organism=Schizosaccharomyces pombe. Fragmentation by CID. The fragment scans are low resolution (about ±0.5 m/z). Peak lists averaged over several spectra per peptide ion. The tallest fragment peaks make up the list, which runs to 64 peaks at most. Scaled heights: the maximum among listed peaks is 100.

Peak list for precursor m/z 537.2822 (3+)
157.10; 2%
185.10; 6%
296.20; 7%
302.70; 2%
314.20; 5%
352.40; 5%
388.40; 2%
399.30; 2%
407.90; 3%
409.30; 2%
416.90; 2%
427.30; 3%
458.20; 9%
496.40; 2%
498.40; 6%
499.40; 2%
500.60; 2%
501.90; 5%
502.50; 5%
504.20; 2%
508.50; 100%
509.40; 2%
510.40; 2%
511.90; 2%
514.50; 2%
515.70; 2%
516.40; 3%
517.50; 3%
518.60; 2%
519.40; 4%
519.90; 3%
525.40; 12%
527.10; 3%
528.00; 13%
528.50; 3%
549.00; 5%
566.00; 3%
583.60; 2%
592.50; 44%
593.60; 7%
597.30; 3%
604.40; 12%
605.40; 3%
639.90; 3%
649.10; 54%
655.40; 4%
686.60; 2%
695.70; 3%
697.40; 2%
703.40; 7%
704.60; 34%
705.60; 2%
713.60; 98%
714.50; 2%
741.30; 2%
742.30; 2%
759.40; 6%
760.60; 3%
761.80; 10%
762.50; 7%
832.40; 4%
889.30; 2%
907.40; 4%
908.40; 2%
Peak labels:
m/z 388.40: y3+
m/z 604.40: y5+
m/z 703.40: y6+
m/z 832.40: y7+
m/z 498.40: y8++
m/z 549.00: y9++
m/z 592.50: y10++
m/z 649.10: y11++
m/z 713.60: y12++
m/z 761.80: y13++
m/z 508.50: y13+++
m/z 185.10: b2+
m/z 314.20: b3+
m/z 427.30: b4+
m/z 907.40: b8+
m/z 704.60: y12-H2O++
m/z 296.20: b3-H2O+
m/z 409.30: b4-H2O+
m/z 597.30: b6-H2O+
m/z 157.10: a2+
m/z 605.40: y5+ isotope
m/z 908.40: b8+ isotope
Shortlist:
1. SPELSTYEVSELKK: 99%
Modifications: none
Calculated mass: 1608.8247 Da
Intensity explained: 74%
From protein: Probable proline dehydrogenase, mitochondrial (SPCC70.03c, O74524)
Protein positions: 232-245
Species: Schizosaccharomyces pombe
Order not fixed by the main ion series: S10-E11, L12-K14